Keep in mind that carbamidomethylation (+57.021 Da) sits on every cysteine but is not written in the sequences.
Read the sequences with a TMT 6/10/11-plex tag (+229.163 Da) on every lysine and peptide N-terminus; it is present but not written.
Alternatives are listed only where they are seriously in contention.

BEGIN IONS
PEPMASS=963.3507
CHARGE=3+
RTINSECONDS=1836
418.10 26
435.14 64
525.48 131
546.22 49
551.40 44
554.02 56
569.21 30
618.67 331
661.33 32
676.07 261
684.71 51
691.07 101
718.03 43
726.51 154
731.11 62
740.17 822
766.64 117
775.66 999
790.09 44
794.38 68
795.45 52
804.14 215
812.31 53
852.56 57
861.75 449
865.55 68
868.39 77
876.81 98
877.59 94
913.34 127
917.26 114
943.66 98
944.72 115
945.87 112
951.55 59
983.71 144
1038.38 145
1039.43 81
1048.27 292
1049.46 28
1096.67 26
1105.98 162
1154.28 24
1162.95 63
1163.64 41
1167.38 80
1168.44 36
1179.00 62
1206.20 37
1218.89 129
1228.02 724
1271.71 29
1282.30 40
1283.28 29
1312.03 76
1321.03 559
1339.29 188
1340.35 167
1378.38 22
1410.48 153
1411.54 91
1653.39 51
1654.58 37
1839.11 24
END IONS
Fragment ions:
435.14 y3 +WDD
794.38 y6 +DDE
1038.38 y8 +DE
1167.38 y9 +E
1282.30 y10 +D
1339.29 y11 +G
1410.48 y12 +A
1653.39 y14 +DQ
551.40 b3 +AIH
525.48 b7 2+
618.67 b9 2+ +GE
676.07 b10 2+ +D
740.17 b11 2+ +Q
775.66 b12 2+ +A
804.14 b13 2+ +G
861.75 b14 2+ +D
983.71 b16 2+ +ED
1048.27 b17 2+ +E
1162.95 b19 2+ +DD
546.22 y4-H2O
951.55 b7-H3PO4
569.21 b9-H3PO4 2+
691.07 b11-H3PO4 2+
726.51 b12-H3PO4 2+
812.31 b14-H3PO4 2+
876.81 b15-H3PO4 2+
1271.71 b21-H3PO4 2+
766.64 b12-H2O 2+ or b12-NH3 2+
917.26 b15-H2O 2+ or b15-NH3 2+
1218.89 b20-NH3 2+ or b20-H2O 2+
1039.43 y8 M+1
1168.44 y9 M+1
1283.28 y10 M+1
1340.35 y11 M+1
1411.54 y12 M+1
1654.58 y14 M+1
Shortlist:
#1 AIHS(ph)SDEGEDQAGDEDEDDEWDD [weak]
#2 AIHSS(ph)DEGEDQAGDEDEDDEWDD [weak]
Species: Homo sapiens
Precursor neutral mass: 2887.030 Da

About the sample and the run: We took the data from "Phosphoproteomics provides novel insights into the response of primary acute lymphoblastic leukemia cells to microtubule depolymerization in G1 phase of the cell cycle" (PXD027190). The biological source of the sample is Homo sapiens. Sample details: strain: ALL-5 primary acute lymphoblastic leukemia cells; material: cells (G1 phase, elutriated); health: acute lymphoblastic leukemia; medium: Iscove's Modified Dulbecco's Medium with supplements; extract: phosphopeptide enriched (TiO2 and Fe-NTA). Proteins were digested with trypsin. For these measurements the instrument was Orbitrap Fusion Lumos. MS2 resolution: low (0.5 m/z tolerance).